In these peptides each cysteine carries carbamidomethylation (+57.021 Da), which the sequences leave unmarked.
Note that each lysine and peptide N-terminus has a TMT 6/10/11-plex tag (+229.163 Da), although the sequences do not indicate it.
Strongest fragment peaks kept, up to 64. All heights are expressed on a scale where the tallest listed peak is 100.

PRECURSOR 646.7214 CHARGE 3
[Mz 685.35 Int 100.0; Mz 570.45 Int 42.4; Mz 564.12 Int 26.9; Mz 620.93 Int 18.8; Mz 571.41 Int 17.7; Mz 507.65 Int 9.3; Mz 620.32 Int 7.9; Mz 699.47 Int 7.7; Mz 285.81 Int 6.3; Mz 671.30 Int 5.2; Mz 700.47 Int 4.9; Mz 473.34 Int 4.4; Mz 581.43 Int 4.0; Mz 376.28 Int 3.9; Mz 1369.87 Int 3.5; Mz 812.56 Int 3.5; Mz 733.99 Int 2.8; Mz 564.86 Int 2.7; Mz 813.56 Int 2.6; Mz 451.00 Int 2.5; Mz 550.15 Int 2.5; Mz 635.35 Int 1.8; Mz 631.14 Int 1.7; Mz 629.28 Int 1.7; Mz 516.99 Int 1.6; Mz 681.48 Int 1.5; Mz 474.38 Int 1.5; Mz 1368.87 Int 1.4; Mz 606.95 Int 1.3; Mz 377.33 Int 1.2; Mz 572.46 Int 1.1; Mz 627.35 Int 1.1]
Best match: LGSFHELLLEPPK [0.99]
Molecular formula: C86[13C]8H150N18[15N]2O23 | Calculated mass: 1937.1392 Da | Matched intensity: 80% | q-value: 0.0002 | Organism: Homo sapiens | Neutral mass: 1937.142 Da
Peak identities:
  376.28 y1
  473.34 y2
  570.45 y3
  285.81 y3++
  699.47 y4
  812.56 y5
  451.00 b6++
  507.65 b7++
  564.12 b8++
  620.32 b9++
  1368.87 b10
  685.35 b10++
  377.33 y1 13C
  474.38 y2 13C
  571.41 y3 13C

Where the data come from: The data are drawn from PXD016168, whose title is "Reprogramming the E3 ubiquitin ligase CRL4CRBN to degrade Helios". The analysed material came from Homo sapiens. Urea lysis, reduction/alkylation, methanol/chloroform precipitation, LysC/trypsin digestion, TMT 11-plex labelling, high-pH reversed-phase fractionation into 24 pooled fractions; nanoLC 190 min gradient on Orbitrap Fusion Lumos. Sample details: run type: fraction series; strain: Jurkat; material: cells; health: T-cell acute lymphoblastic leukemia cell line; time: 4 hours; tmt channels: vehicle (DMSO) x3, ALV1 1 µM, ALV2 1 µM; fraction: 8. Proteins were cut into peptides with trypsin. Spectra were recorded on Orbitrap Fusion Lumos using CID fragmentation. Low-resolution MS/MS; allow 0.5 m/z on fragment masses.